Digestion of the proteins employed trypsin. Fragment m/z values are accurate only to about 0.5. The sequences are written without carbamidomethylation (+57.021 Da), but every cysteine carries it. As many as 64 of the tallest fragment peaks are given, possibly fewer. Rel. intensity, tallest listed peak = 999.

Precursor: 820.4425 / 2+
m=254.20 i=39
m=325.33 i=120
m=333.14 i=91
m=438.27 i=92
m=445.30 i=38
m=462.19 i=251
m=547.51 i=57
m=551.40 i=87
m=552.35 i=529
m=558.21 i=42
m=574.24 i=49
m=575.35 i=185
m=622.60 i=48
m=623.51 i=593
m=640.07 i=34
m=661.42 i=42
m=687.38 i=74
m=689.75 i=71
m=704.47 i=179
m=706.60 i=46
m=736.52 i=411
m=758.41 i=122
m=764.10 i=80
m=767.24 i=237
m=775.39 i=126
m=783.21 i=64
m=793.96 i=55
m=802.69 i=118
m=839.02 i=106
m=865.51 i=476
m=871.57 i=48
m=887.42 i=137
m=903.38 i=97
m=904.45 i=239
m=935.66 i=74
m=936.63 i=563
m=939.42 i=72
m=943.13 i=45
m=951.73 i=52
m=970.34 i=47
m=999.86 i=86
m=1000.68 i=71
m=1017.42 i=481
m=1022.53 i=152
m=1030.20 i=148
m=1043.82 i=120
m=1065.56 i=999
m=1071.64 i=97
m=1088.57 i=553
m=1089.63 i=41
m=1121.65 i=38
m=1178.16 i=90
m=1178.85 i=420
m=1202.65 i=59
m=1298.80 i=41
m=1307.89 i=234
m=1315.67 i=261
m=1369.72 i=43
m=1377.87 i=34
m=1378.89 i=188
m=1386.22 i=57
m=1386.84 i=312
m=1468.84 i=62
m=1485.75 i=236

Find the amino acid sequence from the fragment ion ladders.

The precursor's neutral mass is 1638.870 Da, given m/z 820.4425 and charge 2+.

y ions, from the C-terminus, starting at water plus a proton (19.018):
y? 254.20: +235.18 = a gap of unknown composition
y? 325.33: +71.13 = A
y? 438.27: +112.94 = L/I
y? 552.35: +114.08 = N
y? 623.51: +71.16 = A
y? 736.52: +113.01 = L/I
y? 865.51: +128.99 = E
y? 936.63: +71.12 = A
y? 1065.56: +128.93 = E
y? 1178.85: +113.29 = L/I
y? 1307.89: +129.04 = E
y? 1378.89: +71.00 = A
Beyond the last y ion, up to the whole peptide (MH+): 260.99 = a gap, perhaps C(+57.02) + T, or F + N, or M(+15.99) + N

With a proton (1.007) as the starting point, the b ladder from the N-terminus reads:
b? 333.14: +332.13 = a gap of unknown composition
b? 462.19: +129.05 = E
b? 575.35: +113.16 = L/I
b? 704.47: +129.12 = E
b? 775.39: +70.92 = A
b? 904.45: +129.06 = E
b? 1017.42: +112.97 = L/I
b? 1088.57: +71.15 = A
b? 1202.65: +114.08 = N
b? 1315.67: +113.02 = L/I
b? 1386.84: +71.17 = A
b? 1485.75: +98.91 = V
From the final b ion to the full peptide (MH+, water subtracted): 136.12 = a gap of unknown composition

Sequence with mass gaps: [260.99 Da]AELEAELANLAV[136.12 Da]. Each L may be isoleucine.

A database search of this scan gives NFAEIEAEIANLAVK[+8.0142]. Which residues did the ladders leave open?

260.99 Da is NF, whose residues add up to 261.111.
136.12 Da is K[+8.0142], whose residues add up to 136.109.
Calculated mass 1638.871 Da; observed 1638.870 Da.

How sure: almost certain, 99%
Peaks accounted for: y2 254.20, y3 325.33, b3 333.14, y4 438.27, b4-NH3 445.30, b4 462.19, a5 547.51, y5 552.35, b5-NH3 558.21, b5 575.35, y6 623.51, b6-NH3 687.38, b6 704.47, y7 736.52, b7-NH3 758.41, b7 775.39, y8 865.51, b8-NH3 887.42, b8 904.45, y9 936.63, b9 1017.42, y10 1065.56, b10-NH3 1071.64, b10 1088.57, b10 isotope 1089.63, y11 1178.85, b11 1202.65, b12-NH3 1298.80, y12 1307.89, b12 1315.67, b13-NH3 1369.72, y13 1378.89, b13 1386.84, b14-NH3 1468.84, b14 1485.75